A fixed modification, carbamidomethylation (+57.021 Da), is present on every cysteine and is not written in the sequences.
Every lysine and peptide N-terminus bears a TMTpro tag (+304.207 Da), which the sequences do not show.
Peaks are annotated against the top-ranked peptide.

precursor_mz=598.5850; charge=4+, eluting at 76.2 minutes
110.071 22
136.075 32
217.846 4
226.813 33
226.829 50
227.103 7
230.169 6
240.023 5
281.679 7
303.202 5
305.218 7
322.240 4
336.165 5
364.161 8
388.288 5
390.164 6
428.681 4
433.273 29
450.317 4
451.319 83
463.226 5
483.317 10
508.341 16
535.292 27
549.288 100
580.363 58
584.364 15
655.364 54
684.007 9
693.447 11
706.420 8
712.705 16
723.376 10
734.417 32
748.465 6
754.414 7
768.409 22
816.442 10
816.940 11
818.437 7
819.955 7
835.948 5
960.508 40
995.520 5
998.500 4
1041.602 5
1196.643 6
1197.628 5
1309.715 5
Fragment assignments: 110.071 [immonium H] | 136.075 [immonium Y] | 227.103 [internal PE] | 281.679 [y2-H2O++] | 364.161 [internal PEH] | 390.164 [internal PEY] | 433.273 [b1] | 451.319 [y1] | 463.226 [internal PEHV] | 549.288 [b7++] | 580.363 [y2] | 655.364 [b9++] | 693.447 [y3] | 706.420 [a4] | 734.417 [b4] | 768.409 [b11++] | 960.508 [b6] | 1196.643 [b8] | 1309.715 [b9]
Proposed peptide: QPGFPEHVLPEYLEK
Conf.: 0.99
Calculated monoisotopic mass: 2390.3131 Da; Share of listed intensity explained: 64%; Bonds covered: 10 of 14; Measured neutral mass: 2390.311 Da; Order taken from the database: P2-F4, P5-E6, P10-E11

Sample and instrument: Proteolysis: trypsin. Measurements were performed with Orbitrap Fusion Lumos as the instrument.